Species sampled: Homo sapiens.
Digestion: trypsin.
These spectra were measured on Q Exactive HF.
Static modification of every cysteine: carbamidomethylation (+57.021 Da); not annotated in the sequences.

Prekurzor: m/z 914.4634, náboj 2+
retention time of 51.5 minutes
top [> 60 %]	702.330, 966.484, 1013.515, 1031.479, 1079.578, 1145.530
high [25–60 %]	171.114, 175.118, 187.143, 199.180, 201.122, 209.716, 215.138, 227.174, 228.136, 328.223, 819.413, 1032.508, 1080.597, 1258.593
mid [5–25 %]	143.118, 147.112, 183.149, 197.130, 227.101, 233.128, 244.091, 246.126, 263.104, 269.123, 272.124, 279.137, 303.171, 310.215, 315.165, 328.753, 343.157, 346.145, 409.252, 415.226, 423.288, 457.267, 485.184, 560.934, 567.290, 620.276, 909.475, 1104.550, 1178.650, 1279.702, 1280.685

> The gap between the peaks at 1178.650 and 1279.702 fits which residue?
Observed 101.052, residue mass 101.048, matched to threonine (T).

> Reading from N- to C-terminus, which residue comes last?
Arginine, symbol R.

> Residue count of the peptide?
Length: 17 residues.

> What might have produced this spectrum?
FDQSATVLGTQIFTSGR
Confidence: 0.99

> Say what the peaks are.
y1 175.118
b2 263.104
y5 567.290
y8 909.475
y9 966.484
y10 1079.578
y11 1178.650
y12 1279.702